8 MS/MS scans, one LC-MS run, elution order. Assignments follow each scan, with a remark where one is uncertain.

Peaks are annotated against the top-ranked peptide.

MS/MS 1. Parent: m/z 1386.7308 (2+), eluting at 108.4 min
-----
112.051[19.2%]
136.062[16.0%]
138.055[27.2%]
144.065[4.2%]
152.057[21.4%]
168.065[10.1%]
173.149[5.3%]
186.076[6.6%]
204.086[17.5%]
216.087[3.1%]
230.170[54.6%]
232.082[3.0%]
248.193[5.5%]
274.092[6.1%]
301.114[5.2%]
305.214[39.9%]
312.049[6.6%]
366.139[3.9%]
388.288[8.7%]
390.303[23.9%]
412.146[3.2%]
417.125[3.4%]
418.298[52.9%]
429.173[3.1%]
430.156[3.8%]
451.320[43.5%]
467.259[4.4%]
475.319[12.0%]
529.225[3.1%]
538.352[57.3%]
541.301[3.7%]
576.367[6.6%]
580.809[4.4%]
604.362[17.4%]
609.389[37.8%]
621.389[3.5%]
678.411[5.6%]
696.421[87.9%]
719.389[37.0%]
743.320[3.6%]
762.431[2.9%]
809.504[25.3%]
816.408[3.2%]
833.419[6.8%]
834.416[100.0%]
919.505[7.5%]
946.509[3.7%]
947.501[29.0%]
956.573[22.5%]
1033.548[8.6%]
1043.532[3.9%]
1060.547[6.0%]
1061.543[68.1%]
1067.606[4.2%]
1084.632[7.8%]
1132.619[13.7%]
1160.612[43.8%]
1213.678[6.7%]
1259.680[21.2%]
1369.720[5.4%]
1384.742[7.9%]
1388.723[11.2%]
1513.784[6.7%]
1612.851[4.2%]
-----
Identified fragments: 451.320: y1 +K(tmtpro), 538.352: y2 +S, 609.389: y3 +A, 696.421: y4 +S, 809.504: y5 +I, 956.573: y6 +F, 1084.632: y7 +Q, 1213.678: y8 +E, 1384.742: y10 +GN, 1513.784: y11 +E, 1612.851: y12 +V, 418.298: b1 +(tmtpro)-L, 475.319: b2 +G, 604.362: b3 +E, 719.389: b4 +D, 834.416: b5 +N(deam), 947.501: b6 +I, 1061.543: b7 +N, 1160.612: b8 +V, 1259.680: b9 +V, 1388.723: b10 +E, 678.411: y4-H2O, 1067.606: y7-NH3, 816.408: b5-H2O, 1043.532: b7-H2O, 390.303: a1, 576.367: a3, 919.505: a6, 1033.548: a7, 1132.619: a8, 301.114: int. EGN, 417.125: int. GEDN(deam), 429.173: int. GNEQ, 430.156: int. EGNE, 305.214: whole tag
First choice: (tmtpro)-LGEDN(deam)INVVEGNEQFISASK(tmtpro)
Conf.: almost certain
Mods: a TMTpro tag on the N-terminus, deamidation on N5 and a TMTpro tag on K20 | Chemical formula: C108[13C]14H196N26[15N]4O42 | Matched intensity: 76% | Protein's organism: Bos taurus | Observed mass: 2771.447 Da

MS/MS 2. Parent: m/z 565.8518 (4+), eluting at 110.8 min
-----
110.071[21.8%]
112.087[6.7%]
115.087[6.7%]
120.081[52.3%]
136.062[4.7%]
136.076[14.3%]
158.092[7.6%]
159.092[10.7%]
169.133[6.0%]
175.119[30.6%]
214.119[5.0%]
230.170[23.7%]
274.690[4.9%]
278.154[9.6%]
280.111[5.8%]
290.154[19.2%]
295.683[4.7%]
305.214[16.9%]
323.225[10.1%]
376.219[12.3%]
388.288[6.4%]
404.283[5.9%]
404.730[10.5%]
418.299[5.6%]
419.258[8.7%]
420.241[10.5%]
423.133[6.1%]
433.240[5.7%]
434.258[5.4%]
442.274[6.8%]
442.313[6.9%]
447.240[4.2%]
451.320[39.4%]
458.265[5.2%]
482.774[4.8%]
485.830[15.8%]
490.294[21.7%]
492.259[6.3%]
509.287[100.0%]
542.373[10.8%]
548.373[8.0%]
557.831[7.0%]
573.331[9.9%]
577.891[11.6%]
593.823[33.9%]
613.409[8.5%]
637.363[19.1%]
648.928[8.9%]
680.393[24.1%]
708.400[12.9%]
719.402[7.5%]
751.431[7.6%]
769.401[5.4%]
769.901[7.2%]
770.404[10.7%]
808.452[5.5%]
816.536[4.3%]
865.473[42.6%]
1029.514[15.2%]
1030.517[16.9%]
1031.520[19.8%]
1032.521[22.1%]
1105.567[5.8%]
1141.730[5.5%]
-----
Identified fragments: 451.320: y1 +K(tmtpro), 548.373: y2 +P, 274.690: y2++, 434.258: b1 +(tmtpro)-E, 751.431: b4 +AVF, 808.452: b5 +G, 120.081: imm(F), 305.214: whole tag
First choice: (tmtpro)-EAVFGK(tmtpro)NFIPPK(tmtpro) with an M+1 precursor
Conf.: less likely
Observed mass: 2259.378 Da (M+1 peak)

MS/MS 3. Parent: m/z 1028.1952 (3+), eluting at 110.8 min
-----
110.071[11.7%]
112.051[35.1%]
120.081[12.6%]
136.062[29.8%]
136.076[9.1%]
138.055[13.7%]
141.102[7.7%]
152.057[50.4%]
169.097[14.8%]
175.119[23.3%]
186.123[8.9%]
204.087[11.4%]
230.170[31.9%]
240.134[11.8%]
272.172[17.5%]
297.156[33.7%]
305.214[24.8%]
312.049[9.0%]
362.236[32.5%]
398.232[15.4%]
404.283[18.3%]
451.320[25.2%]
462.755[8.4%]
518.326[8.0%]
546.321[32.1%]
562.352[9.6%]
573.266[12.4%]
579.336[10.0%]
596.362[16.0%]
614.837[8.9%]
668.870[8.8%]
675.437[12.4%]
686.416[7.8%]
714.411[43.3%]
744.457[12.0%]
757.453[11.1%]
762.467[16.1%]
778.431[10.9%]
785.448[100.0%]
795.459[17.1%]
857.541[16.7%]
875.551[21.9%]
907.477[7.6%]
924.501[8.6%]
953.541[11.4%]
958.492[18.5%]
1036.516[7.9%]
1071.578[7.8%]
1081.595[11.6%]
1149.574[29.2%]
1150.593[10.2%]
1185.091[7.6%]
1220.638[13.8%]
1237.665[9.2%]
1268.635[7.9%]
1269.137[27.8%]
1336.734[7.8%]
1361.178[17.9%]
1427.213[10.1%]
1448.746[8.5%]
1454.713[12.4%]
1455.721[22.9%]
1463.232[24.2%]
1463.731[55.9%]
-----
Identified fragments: 175.119: y1 +R, 272.172: y2 +P, 596.362: y5 +PAR, 795.459: y8 +GAA, 398.232: y8++, 924.501: y9 +E, 462.755: y9++, 1237.665: y12 +ALE, 1336.734: y13 +V, 668.870: y13++, 1268.635: y24++, 362.236: b1 +(tmtpro)-G, 546.321: b3 +PS, 714.411: b5 +PA, 785.448: b6 +A, 953.541: b8 +PA, 1081.595: b9 +Q, 579.336: y5-NH3, 778.431: y8-NH3, 907.477: y9-NH3, 1036.516: y10-NH3, 1220.638: y12-NH3, 1448.746: y14-NH3, 518.326: a3, 686.416: a5, 757.453: a6, 240.134: int. PAA, 297.156: int. PAQ, 573.266: int. PAQFE, 120.081: imm(F), 305.214: whole tag, 1269.137: y24++ 13C
First choice: (tmtpro)-GPSPAAPAQFEC(cam)VEVALEEGAAPARPR with an M+1 precursor
Conf.: almost certain
Mods: a TMTpro tag on the N-terminus and carbamidomethylation on C12 | Chemical formula: C128[13C]7H214N36[15N]2O42S | Matched intensity: 49% | Protein's organism: Homo sapiens | Observed mass: 3081.564 Da (M+1 peak)

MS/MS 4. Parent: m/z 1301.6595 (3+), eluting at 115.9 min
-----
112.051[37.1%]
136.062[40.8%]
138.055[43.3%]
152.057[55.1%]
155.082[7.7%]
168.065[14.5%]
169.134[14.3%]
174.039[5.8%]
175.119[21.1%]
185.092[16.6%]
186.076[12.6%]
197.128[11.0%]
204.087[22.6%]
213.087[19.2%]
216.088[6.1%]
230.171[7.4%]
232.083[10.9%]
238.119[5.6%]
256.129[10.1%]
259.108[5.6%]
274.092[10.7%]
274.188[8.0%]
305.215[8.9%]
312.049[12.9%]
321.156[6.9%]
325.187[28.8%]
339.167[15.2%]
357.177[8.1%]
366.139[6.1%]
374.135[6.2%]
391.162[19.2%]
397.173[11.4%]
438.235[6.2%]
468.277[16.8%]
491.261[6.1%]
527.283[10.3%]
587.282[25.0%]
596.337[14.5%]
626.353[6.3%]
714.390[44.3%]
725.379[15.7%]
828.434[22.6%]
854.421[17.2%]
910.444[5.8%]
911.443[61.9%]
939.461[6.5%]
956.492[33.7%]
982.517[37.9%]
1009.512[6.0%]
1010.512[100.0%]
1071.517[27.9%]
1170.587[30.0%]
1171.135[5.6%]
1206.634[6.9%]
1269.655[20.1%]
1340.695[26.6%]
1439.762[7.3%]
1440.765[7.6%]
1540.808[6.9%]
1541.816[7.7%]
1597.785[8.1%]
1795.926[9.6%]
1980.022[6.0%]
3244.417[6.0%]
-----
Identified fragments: 175.119: y1 +R, 274.188: y2 +V, 714.390: y6, 828.434: y7 +N, 956.492: y8 +Q, 1071.517: y9 +D, 1170.587: y10 +V, 1269.655: y11 +V, 1340.695: y12 +A, 1439.762: y13 +V, 1540.808: y14 +T, 1795.926: y17 +PGT, 1980.022: y19 +PS, 468.277: b1 +(tmtpro)-Y, 596.337: b2 +Q, 725.379: b3 +E, 854.421: b4 +E, 911.443: b5 +G, 1010.512: b6 +V, 1206.634: b8 +PV, 939.461: y8-NH3, 982.517: a6, 155.082: int. PG, 169.134: int. VP-CO, 185.092: int. PS, 197.128: int. VP, 213.087: int. PD, 238.119: int. PGT-H2O, 256.129: int. PGT, 325.187: int. PVQ, 339.167: int. PSPG, 357.177: int. PGTT, 391.162: int. QFD, 397.173: int. PDPS, 527.283: int. PGTTVA, 587.282: int. PVQFD, 305.215: whole tag, 1440.765: y13 13C, 1541.816: y14 13C
First choice: (tmtpro)-YQEEGVPVQFDLPDPSPGTTVAVVDQNPSQQVR with an M+2 precursor
Conf.: almost certain
Mods: a TMTpro tag on the N-terminus | Chemical formula: C165[13C]7H267N43[15N]2O58 | Matched intensity: 68% | Protein's organism: Homo sapiens | Observed mass: 3901.957 Da (M+2 peak)

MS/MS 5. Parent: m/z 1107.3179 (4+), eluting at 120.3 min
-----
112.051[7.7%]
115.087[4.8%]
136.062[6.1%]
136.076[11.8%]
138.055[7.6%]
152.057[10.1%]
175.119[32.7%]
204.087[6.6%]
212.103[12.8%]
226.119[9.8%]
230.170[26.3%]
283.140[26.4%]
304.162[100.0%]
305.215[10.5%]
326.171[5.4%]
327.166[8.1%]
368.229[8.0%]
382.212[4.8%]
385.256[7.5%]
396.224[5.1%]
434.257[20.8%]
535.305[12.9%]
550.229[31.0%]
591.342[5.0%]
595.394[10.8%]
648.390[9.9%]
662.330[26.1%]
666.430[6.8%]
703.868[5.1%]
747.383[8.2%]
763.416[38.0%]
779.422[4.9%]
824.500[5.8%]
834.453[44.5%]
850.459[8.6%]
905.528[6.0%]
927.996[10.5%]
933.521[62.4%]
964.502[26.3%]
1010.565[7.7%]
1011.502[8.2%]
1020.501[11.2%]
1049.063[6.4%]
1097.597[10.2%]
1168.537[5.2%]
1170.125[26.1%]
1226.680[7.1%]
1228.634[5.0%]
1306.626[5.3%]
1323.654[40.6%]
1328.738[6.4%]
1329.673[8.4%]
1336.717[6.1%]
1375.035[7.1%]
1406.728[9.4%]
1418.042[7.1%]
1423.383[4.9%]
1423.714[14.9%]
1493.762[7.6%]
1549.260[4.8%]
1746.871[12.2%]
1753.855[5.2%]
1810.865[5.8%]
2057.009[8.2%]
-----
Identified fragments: 175.119: y1 +R, 304.162: y2 +E, 550.229: y4 +MD, 1323.654: y8, 662.330: y8++, 1493.762: y10 +GI, 747.383: y10++, 1753.855: y12 +ME, 1810.865: y13 +G, 1549.260: y24++, 1746.871: y28++, 434.257: b1 +(tmtpro)-E, 535.305: b2 +T, 648.390: b3 +I, 763.416: b4 +D, 834.453: b5 +A, 933.521: b6 +V, 1328.738: b10, 927.996: b15++, 1049.063: b17++ +IE, 1170.125: b19++ +LE, 1336.717: b22++ +IYG, 1306.626: y8-NH3, 905.528: a6, 212.103: int. PN, 283.140: int. PNA, 382.212: int. AVPN, 396.224: int. PNAI, 1020.501: int. PEK(tmtpro)DMD, 136.076: imm(Y), 305.215: whole tag
First choice: (tmtpro)-ETIDAVPNAIPGRTDIELEIYGMEGIPEK(tmtpro)DMDER with an M+1 precursor
Conf.: almost certain
Mods: a TMTpro tag on the N-terminus and a TMTpro tag on K29 | Chemical formula: C179[13C]14H312N44[15N]4O65S2 | Matched intensity: 68% | Protein's organism: Homo sapiens | Observed mass: 4425.242 Da (M+1 peak)

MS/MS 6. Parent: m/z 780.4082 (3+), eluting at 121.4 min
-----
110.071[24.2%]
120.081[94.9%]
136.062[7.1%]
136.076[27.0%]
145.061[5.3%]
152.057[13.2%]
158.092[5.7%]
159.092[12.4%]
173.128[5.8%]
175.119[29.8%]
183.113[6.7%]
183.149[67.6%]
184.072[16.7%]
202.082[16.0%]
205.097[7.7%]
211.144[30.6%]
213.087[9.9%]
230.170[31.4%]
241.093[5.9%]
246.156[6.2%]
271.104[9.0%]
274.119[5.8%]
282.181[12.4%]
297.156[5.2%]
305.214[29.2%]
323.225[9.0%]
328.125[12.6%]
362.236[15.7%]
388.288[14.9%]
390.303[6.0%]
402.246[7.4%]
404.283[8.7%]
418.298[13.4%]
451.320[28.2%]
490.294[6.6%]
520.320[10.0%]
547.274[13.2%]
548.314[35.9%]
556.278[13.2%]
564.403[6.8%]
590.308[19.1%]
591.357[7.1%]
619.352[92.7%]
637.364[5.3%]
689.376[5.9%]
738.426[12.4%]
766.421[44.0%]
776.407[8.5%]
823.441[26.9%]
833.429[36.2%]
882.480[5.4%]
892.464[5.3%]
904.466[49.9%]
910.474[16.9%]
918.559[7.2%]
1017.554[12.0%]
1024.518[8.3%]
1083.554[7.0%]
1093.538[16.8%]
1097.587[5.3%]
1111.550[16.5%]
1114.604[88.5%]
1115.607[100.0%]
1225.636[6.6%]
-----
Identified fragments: 175.119: y1 +R, 246.156: y2 +A, 402.246: y4 +GV, 590.308: y6 +GM, 689.376: y7 +V, 776.407: y8 +S, 833.429: y9 +G, 904.466: y10 +A, 1017.554: y11 +I, 1114.604: y12 +P, 362.236: b1 +(tmtpro)-G, 548.314: b2 +W, 619.352: b3 +A, 766.421: b4 +F, 823.441: b5 +G, 910.474: b6 +S, 1024.518: b7 +N, 1111.550: b8 +S, 158.092: y1-NH3, 1097.587: y12-NH3, 892.464: b6-H2O, 1093.538: b8-H2O, 520.320: a2, 591.357: a3, 738.426: a4, 882.480: a6, 1083.554: a8, 145.061: int. GS, 183.149: int. LP-CO, 184.072: int. SN-H2O, 202.082: int. SN, 205.097: int. FG, 211.144: int. LP, 282.181: int. PIA, 120.081: imm(F), 159.092: imm(W), 305.214: whole tag, 1115.607: y12 13C
First choice: (tmtpro)-GWAFGSNSLPIAGSVGMGVAR with an M+1 precursor
Conf.: highly likely
Mods: a TMTpro tag on the N-terminus | Chemical formula: C98[13C]7H165N27[15N]2O29S | Matched intensity: 77% | Protein's organism: Homo sapiens | Observed mass: 2338.203 Da (M+1 peak)

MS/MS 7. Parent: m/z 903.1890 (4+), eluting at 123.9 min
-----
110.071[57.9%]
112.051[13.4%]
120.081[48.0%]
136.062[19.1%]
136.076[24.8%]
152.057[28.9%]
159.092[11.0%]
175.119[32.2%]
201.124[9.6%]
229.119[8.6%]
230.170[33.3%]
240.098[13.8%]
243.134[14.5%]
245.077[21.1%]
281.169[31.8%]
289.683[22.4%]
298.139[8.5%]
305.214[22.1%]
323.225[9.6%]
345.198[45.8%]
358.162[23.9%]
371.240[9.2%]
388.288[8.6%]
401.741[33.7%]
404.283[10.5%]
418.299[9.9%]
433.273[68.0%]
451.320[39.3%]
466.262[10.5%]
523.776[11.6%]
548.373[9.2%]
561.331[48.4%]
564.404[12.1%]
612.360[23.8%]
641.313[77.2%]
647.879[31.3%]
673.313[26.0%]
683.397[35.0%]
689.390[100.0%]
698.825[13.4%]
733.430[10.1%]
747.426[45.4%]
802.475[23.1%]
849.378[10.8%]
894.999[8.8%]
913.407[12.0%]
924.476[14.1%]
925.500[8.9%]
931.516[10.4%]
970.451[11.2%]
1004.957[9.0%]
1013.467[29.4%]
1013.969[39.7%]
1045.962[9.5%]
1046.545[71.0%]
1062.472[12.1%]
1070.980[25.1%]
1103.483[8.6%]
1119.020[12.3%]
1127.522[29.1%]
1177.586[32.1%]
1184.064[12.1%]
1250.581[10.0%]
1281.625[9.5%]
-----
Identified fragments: 175.119: y1 +R, 673.313: y10++, 433.273: b1 +(tmtpro)-Q, 561.331: b2 +Q, 689.390: b3 +Q, 802.475: b4 +L, 931.516: b5 +E, 1046.545: b6 +D, 1177.586: b7 +M, 371.240: y3-CH4SO, 1281.625: y10-CH4SO, 641.313: y10-CH4SO++, 358.162: int. LED, 110.071: imm(H), 159.092: imm(W), 305.214: whole tag
First choice: (tmtpro)-QQQLEDMIIDSLQWDDHREETEELM(ox)R with an M+2 precursor
Conf.: more likely than not
Lower-ranked matches: (tmtpro)-QQQLEDMIIDSLQ(deam)WDDHREETEELM(ox)R with an M+1 precursor, less likely
Deamidation and a 13C precursor both add about 1 Da.
Protein's organism: Homo sapiens | Observed mass: 3608.727 Da (M+2 peak)

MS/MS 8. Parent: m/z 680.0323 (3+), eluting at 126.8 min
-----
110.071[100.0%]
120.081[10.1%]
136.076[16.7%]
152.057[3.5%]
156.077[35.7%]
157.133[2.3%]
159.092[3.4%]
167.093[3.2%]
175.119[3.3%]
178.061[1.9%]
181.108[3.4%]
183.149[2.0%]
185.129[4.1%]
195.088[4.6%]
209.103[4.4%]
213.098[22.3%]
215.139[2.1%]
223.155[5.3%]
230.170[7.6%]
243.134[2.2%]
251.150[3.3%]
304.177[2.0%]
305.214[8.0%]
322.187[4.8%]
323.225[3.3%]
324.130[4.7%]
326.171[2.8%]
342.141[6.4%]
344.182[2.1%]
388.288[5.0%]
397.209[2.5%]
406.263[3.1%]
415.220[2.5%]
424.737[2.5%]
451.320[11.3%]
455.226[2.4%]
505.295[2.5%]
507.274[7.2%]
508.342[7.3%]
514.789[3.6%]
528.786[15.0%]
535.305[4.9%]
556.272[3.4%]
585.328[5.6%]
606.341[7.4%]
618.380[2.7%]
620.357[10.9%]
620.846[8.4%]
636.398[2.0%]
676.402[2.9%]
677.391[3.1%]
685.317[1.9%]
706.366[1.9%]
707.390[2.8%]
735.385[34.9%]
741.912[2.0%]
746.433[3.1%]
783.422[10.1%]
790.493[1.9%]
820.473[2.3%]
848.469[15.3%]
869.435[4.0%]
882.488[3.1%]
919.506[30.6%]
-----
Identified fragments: 156.077: y1 +H, 213.098: y2 +G, 342.141: y3 +E, 455.226: y4 +L, 556.272: y5 +T, 685.317: y6 +E, 869.435: y8 +AL, 406.263: b1 +(tmtpro)-T, 535.305: b2 +E, 606.341: b3 +A, 735.385: b4 +E, 848.469: b5 +I, 919.506: b6 +A, 528.786: b7++ +H, 585.328: b8++ +I, 620.846: b9++ +A, 677.391: b10++ +L, 741.912: b11++ +E, 195.088: y2-H2O, 324.130: y3-H2O, 783.422: b12-H2O++, 707.390: a4, 820.473: a5, 157.133: int. IA-CO, 181.108: int. AH-CO, 185.129: int. IA, 209.103: int. AH, 215.139: int. TL, 223.155: int. HI-CO, 243.134: int. EI, 251.150: int. HI, 322.187: int. IAH, 326.171: int. LET-H2O, 344.182: int. LET, 415.220: int. ALET, 110.071: imm(H), 305.214: whole tag
First choice: (tmtpro)-TEAEIAHIALETLEGH
Conf.: almost certain
Mods: a TMTpro tag on the N-terminus | Chemical formula: C83[13C]7H145N21[15N]2O30 | Matched intensity: 75% | Protein's organism: Homo sapiens | Observed mass: 2037.075 Da

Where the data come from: Derived from Homo sapiens. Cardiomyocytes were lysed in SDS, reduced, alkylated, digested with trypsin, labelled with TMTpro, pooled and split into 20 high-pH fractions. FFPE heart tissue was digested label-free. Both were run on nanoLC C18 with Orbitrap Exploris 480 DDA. For digestion, trypsin was used. MS/MS on Orbitrap Exploris 480, fragmentation by HCD.